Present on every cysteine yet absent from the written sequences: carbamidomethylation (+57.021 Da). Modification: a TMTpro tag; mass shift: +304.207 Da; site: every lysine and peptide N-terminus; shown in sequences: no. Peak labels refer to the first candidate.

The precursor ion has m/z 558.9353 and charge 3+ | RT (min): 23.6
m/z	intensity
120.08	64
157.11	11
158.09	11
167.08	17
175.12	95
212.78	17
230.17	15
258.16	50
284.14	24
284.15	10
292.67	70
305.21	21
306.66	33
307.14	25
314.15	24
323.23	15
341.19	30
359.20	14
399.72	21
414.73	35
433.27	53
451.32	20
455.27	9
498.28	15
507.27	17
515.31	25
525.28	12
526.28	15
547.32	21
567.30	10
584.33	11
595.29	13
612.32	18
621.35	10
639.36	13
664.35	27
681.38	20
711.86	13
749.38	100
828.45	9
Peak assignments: y1 +R 175.12; y4 +PSR 515.31; y4²⁺ 258.16; b1 +Q 433.27; b2 +N 547.32; b4 +SD 749.38; y1-H2O 157.11; y1-NH3 158.09; y4-NH3 498.28; y5-H3PO4 584.33; y5-H3PO4²⁺ 292.67; y6-H3PO4 681.38; y6-H3PO4²⁺ 341.19; y7-H3PO4 828.45; y7-H3PO4²⁺ 414.73; precursor-H3PO4³⁺ 526.28; immonium F 120.08; intact tag 305.21
Call: QNSDFPS(+79.97)PSRR (very high, 99%)
PTMs: phosphorylation on S7 | Monoisotopic mass: 1673.7847 Da | Mass error: -0.4 ppm | Explained intensity: 64% | Cleavages seen: 5 of 10 | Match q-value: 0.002 | From protein: Centromere protein L (Cenpl, Q3U3S3) | Neutral mass: 1673.784 Da

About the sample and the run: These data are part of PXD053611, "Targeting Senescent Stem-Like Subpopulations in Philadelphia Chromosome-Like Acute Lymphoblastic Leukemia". The sample was taken from Mus musculus. Experimental condition: run type: fraction series; material: leukemia cells from xenograft; health: CRLF2-rearranged Ph-like B-cell acute lymphoblastic leukemia; treatment: ruxolitinib in vivo; extract: TiO2 phosphopeptide enrichment; mixed channels: ruxolitinib 0, 3, 7, 28, 56 days in two xenograft models; fraction: 18. The digest was prepared with trypsin. Acquisition: HCD on Q Exactive HF.